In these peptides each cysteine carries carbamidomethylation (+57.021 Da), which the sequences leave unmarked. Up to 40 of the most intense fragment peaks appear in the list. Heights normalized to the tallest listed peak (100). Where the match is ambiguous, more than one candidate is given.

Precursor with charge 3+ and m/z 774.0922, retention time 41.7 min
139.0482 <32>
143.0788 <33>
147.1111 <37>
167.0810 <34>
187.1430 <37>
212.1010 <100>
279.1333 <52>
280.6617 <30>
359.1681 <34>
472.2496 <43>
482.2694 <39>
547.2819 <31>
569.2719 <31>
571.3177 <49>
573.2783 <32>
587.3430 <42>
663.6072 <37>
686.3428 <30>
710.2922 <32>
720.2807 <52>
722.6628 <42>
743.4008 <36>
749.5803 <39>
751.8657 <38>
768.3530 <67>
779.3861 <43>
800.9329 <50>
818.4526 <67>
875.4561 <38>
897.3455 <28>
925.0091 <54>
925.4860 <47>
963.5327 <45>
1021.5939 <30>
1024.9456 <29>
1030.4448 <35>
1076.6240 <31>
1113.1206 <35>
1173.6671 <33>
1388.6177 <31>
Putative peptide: PNFLVDFGKEPLGPALAHELR
Confidence: fairly confident, 90%
Other contenders: nothing close
Mods: none
Calculated mass: 2319.2376 Da
Taxon: Homo sapiens
Neutral mass: 2319.255 Da
Cleavage: one end was not made by the enzyme
Stretches of unproven order: P1-N2, F7-E10, G13-R21
Annotation: 963.53 = y9; 482.27 = y9++; 1076.62 = y10; 1173.67 = y11; 587.34 = y11++; 875.46 = y16++; 925.01 = y17++; 212.10 = b2; 359.17 = b3; 472.25 = b4; 571.32 = b5; 686.34 = b6

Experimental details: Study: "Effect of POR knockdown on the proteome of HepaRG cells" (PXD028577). Sampled organism(s): Homo sapiens. Conditions of this sample: strain: HepaRG; material: differentiated HepaRG cells. Proteins were proteolysed with trypsin. Instrument used: 6550 iFunnel Q-TOF LC/MS.